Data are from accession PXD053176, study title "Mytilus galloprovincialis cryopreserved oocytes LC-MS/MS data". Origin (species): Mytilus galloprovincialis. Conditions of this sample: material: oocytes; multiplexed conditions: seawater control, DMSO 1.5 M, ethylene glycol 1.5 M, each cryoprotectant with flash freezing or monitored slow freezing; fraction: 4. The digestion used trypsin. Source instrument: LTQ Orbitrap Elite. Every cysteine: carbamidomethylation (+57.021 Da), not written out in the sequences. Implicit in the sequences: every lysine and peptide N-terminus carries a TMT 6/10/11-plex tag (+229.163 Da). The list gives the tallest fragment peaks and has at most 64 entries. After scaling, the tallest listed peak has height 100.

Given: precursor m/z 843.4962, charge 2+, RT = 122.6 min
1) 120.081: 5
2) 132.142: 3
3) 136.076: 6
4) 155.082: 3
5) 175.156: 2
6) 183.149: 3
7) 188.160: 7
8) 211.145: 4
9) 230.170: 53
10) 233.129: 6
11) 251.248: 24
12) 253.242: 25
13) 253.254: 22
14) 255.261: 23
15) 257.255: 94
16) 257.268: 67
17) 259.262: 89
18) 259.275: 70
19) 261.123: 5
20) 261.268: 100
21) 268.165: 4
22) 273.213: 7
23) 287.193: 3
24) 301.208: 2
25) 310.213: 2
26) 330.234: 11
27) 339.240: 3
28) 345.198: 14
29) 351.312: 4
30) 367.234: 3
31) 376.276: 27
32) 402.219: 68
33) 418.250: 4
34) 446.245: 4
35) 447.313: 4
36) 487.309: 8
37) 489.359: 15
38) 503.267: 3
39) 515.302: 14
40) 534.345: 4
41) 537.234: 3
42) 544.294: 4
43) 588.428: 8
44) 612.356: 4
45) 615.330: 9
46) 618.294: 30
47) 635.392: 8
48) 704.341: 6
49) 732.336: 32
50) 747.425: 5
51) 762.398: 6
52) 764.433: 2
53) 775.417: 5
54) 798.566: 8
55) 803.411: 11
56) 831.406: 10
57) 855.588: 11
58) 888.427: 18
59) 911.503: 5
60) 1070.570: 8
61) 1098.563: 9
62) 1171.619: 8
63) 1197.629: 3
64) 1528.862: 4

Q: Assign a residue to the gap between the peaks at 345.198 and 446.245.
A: Delta = 101.047; match: threonine (T) (residue mass 101.048).

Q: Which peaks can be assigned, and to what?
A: [(376.276, "y1"), (489.359, "y2"), (588.428, "y3"), (798.566, "y5"), (855.588, "y6"), (345.198, "b1"), (446.245, "b2"), (503.267, "b3"), (618.294, "b4"), (732.336, "b5"), (831.406, "b6"), (888.427, "b7"), (1098.563, "b9"), (1197.629, "b10"), (418.250, "a2"), (704.341, "a5"), (803.411, "a6"), (1070.570, "a9"), (230.170, "whole tag")]

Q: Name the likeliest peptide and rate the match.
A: {"DTGDNVGPLVLK": 0.99}

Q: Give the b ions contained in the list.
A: b1, b2, b3, b4, b5, b6, b7, b9 and b10.

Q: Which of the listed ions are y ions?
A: y1, y2, y3, y5 and y6.

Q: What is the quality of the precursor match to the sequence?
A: Calculation gives m/z 843.4955, hence an error of +0.8 ppm.